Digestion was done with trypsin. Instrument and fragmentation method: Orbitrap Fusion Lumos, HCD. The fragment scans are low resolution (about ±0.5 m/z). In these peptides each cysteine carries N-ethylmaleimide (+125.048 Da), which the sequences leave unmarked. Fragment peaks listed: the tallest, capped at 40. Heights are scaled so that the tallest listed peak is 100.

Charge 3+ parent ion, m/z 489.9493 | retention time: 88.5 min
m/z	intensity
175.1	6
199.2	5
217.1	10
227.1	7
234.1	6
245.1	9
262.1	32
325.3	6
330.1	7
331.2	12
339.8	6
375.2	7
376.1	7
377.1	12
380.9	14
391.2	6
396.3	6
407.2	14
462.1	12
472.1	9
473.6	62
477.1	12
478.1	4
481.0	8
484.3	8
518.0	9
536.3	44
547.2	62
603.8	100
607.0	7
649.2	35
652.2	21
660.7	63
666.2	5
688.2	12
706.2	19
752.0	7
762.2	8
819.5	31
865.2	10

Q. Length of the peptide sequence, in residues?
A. 13 residues.

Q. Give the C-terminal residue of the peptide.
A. R, arginine.

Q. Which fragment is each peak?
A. y1 +R = 175.1 | y4 +ETM = 536.3 | y5 +I = 649.2 | y5^2 = 325.3 | y6 +L = 762.2 | b8 = 819.5 | y3 or b4 = 407.2 | y12^2 or b7 = 706.2

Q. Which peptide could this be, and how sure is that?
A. GVLHLSVLIETMR
P(correct): 0.99

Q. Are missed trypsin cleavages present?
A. No missed sites.

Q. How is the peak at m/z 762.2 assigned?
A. That's y6 at m/z 762.2, in other words the last 6 residues (LIETMR), charge 1+.

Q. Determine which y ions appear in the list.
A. y1, y4, y5 and y6.